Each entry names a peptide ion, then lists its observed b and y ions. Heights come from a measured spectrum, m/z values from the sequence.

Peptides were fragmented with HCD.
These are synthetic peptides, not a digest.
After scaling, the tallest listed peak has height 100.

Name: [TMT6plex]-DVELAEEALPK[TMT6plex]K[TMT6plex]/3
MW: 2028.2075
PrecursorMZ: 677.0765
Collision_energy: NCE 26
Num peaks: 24
345.197 13 b(1)+
376.276 13 y(1)+
415.797 100 y(3)++
444.266 10 b(2)+
472.339 34 y(4)++
507.857 53 y(5)++
572.379 43 y(6)++
573.308 18 b(3)+
636.900 11 y(7)++
672.419 25 y(8)++
686.392 15 b(4)+
728.961 26 y(9)++
733.534 3 y(2)+
757.429 21 b(5)+
793.482 15 y(10)++
827.477 14 b(11)++
830.586 89 y(3)+
843.016 18 y(11)++
886.472 30 b(6)+
943.670 7 y(4)+
1014.708 2 y(5)+
1015.515 30 b(7)+
1086.552 39 b(8)+
1199.636 28 b(9)+

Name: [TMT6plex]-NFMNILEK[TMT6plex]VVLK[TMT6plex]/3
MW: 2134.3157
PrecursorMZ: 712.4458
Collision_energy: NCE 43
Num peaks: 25
344.213 85 b(1)+
376.276 100 y(1)+
489.360 73 y(2)+
491.282 61 b(2)+
522.881 29 y(5)++
587.402 15 y(6)++
588.428 59 y(3)+
622.322 40 b(3)+
643.944 17 y(7)++
687.497 35 y(4)+
700.486 8 y(8)++
724.920 45 b(8)++
736.365 84 b(4)+
757.508 9 y(9)++
774.455 28 b(9)++
823.028 8 y(10)++
823.989 18 b(10)++
849.449 43 b(5)+
880.531 5 b(11)++
896.562 7 y(11)++
962.533 23 b(6)+
1044.755 7 y(5)+
1091.576 21 b(7)+
1173.797 6 y(6)+
1286.881 5 y(7)+

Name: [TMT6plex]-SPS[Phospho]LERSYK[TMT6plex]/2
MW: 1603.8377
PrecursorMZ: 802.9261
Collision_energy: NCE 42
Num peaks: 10
317.202 100 b(1)+
376.276 37 y(1)+
391.740 12 y(4)++
414.255 3 b(2)+
512.803 10 y(6)++
539.339 21 y(2)+
626.371 39 y(3)+
782.472 22 y(4)+
911.515 4 y(5)+
1024.599 6 y(6)+

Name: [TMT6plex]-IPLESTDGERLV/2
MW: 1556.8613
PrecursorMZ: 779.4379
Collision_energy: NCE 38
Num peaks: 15
231.170 8 y(2)+
343.254 100 b(1)+
387.271 14 y(3)+
573.336 88 y(5)+
608.314 4 y(11)++
664.356 12 b(10)++
682.434 7 b(4)+
688.362 14 y(6)+
769.466 6 b(5)+
876.442 11 y(8)+
985.540 10 b(7)+
1005.485 8 y(9)+
1118.569 8 y(10)+
1171.604 6 b(9)+
1215.622 82 y(11)+

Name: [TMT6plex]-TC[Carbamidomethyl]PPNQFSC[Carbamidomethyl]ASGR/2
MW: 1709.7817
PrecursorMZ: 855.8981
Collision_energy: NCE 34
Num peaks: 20
175.119 25 y(1)+
232.140 6 y(2)+
319.172 6 y(3)+
331.218 52 b(1)+
390.210 11 y(4)+
491.249 100 b(2)+
550.240 5 y(5)+
562.251 9 y(10)++
588.301 11 b(3)+
610.777 41 y(11)++
637.272 10 y(6)+
784.341 7 y(7)+
799.397 12 b(5)+
912.399 13 y(8)+
927.456 17 b(6)+
1074.524 12 b(7)+
1123.495 20 y(10)+
1161.556 7 b(8)+
1220.548 70 y(11)+
1380.578 16 y(12)+

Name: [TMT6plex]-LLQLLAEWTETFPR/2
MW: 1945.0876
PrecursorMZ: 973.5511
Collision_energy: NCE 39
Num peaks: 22
175.119 13 y(1)+
272.172 24 y(2)+
343.254 100 b(1)+
419.240 8 y(3)+
456.338 55 b(2)+
520.288 31 y(4)+
584.397 72 b(3)+
649.330 4 y(5)+
697.481 42 b(4)+
750.378 7 y(6)+
810.565 28 b(5)+
881.602 22 b(6)+
936.457 19 y(7)+
1010.645 24 b(7)+
1065.500 7 y(8)+
1136.537 18 y(9)+
1196.724 3 b(8)+
1249.621 13 y(10)+
1297.772 2 b(9)+
1362.705 10 y(11)+
1490.764 6 y(12)+
1603.848 8 y(13)+

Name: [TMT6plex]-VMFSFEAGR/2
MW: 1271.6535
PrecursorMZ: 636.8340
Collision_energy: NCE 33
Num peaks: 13
175.119 59 y(1)+
303.178 100 y(3)+
329.239 85 b(1)+
460.279 38 b(2)+
607.348 59 b(3)+
666.321 28 y(6)+
694.380 36 b(4)+
813.389 27 y(7)+
841.448 30 b(5)+
944.429 96 y(8)+
970.491 63 b(6)+
1041.528 26 b(7)+
1098.549 26 b(8)+

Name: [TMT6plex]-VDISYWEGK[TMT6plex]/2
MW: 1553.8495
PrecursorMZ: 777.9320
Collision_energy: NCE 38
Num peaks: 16
329.239 26 b(1)+
376.276 15 y(1)+
433.297 49 y(2)+
444.266 100 b(2)+
557.350 23 b(3)+
562.340 27 y(3)+
644.382 28 b(4)+
748.419 29 y(4)+
807.445 21 b(5)+
911.482 16 y(5)+
993.524 12 b(6)+
998.514 23 y(6)+
1111.599 17 y(7)+
1122.567 14 b(7)+
1179.588 4 b(8)+
1226.625 18 y(8)+

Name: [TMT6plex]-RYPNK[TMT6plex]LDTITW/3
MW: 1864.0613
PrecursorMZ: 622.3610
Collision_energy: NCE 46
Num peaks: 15
193.639 13 b(1)++
205.097 49 y(1)+
306.145 20 y(2)+
380.719 5 b(4)++
386.271 31 b(1)+
549.335 6 b(2)+
559.348 17 b(5)++
610.348 2 y(8)++
615.890 10 b(6)++
646.387 6 b(3)+
673.403 100 b(7)++
723.927 6 b(8)++
760.430 27 b(4)+
780.469 2 b(9)++
1345.799 3 b(7)+

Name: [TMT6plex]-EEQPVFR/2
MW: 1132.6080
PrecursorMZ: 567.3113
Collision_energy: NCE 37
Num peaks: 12
175.119 60 y(1)+
322.187 8 y(2)+
359.213 18 b(1)+
421.256 2 y(3)+
488.255 33 b(2)+
518.309 20 y(4)+
616.314 100 b(3)+
646.367 22 y(5)+
713.367 14 b(4)+
775.410 20 y(6)+
812.435 36 b(5)+
959.504 13 b(6)+